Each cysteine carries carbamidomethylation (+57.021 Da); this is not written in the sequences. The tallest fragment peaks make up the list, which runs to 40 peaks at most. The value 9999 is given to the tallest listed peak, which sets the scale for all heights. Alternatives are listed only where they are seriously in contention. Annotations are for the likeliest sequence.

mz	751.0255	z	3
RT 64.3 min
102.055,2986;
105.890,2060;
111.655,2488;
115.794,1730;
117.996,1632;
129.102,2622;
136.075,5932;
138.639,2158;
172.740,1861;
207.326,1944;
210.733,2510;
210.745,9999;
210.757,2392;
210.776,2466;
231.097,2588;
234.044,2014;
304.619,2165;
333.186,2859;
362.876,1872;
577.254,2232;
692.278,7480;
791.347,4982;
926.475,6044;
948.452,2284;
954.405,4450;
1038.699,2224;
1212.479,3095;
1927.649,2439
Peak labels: 102.055: Imm-E, 136.075: Imm-Y, 231.097: b2+, 333.186: y3+, 577.254: y5+, 692.278: y6+, 791.347: y7+, 926.475: b8+, 954.405: y8+, 1212.479: y10+
Proposed peptide: TELKPDELIEEYVDEDGTR
Reliability: 90%
PTMs: none | Calculated mass: 2250.0540 Da | Intensity explained: 48% | Bond coverage: 8 of 18 | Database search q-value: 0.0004 | Source protein: Nesprin-1-like (LOC116308019, A0A6P8J3K3)

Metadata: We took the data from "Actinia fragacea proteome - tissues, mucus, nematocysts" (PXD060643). Sample origin: Actinia fragacea. Cleavage enzyme: trypsin. Source instrument: Q Exactive HF.